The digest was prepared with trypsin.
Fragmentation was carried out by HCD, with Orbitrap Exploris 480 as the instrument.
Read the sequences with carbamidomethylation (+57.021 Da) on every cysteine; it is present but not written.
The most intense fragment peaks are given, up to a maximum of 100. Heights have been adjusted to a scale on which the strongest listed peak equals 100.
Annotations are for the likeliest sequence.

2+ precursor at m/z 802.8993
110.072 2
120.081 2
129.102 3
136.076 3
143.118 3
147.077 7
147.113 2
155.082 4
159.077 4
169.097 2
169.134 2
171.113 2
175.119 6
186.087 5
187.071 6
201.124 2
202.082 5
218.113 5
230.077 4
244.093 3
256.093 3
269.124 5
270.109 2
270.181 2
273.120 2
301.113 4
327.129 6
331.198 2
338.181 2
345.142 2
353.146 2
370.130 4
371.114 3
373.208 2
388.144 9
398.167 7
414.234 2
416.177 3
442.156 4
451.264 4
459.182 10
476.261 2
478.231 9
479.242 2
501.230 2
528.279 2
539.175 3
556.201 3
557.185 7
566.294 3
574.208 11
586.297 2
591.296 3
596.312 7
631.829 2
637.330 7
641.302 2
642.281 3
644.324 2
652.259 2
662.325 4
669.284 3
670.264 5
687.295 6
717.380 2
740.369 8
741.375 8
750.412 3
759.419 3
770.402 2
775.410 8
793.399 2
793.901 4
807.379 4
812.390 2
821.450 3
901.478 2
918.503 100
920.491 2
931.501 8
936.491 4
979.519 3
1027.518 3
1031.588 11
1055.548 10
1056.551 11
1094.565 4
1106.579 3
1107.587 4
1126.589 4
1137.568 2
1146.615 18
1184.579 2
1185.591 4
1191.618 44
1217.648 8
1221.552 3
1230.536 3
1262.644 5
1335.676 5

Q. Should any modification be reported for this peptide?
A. None.

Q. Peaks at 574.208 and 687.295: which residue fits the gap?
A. The spacing of 113.087 matches leucine or isoleucine (L/I), whose residue mass is 113.084.

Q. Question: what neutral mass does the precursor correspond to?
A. Multiplying (m/z − 1.00728) by 2 gives a neutral mass of 1603.784 Da.

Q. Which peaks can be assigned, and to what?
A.
136.076 Imm-Y
159.077 a2
169.097 PA internal
175.119 y1
186.087 NA internal
187.071 b2
202.082 SN internal
256.093 b3-H2O
273.120 ASN internal
301.113 NAD internal
338.181 y2
388.144 b4
442.156 b5-NH3
451.264 y3
459.182 b5
556.201 b6-H2O
557.185 b6-NH3
566.294 y4
574.208 b6
637.330 y5
669.284 b7-H2O
670.264 b7-NH3
687.295 b7
750.412 y6
793.901 precursor-H2O(2+)
821.450 y7
901.478 y8-NH3
918.503 y8
1031.588 y9
1146.615 y10
1217.648 y11

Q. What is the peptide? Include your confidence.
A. DASNADIPAIADIYR
Estimated confidence: near certain, 99%
Looks chimeric with: HFVEAGVPVLGIEPAENVAEVAR (3+, m/z 801.76): b6 641.302, b7 740.369, b9 936.491, y10 1055.548